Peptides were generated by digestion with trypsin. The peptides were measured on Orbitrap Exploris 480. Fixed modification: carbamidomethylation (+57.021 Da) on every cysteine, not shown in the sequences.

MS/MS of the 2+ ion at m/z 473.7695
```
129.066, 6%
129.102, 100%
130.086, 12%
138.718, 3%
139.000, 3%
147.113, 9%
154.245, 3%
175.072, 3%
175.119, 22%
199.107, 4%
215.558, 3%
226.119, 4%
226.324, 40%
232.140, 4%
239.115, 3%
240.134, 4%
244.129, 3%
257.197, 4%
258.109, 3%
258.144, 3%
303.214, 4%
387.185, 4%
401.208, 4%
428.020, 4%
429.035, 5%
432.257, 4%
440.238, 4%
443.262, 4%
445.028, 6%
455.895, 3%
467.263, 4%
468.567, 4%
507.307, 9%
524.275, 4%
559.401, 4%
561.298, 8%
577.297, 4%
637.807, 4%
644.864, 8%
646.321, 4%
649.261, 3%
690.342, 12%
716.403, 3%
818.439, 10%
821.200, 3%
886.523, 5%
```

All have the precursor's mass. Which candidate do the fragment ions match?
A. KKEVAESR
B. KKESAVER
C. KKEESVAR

Chosen: C (KKEESVAR).

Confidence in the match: 99%
Marked peaks: 175.119 (y1); 690.342 (y6); 818.439 (y7); 561.298 (y5); 257.197 (b2); 401.208 (y7-17(2+)); 432.257 (y4); 258.144 (b4(2+))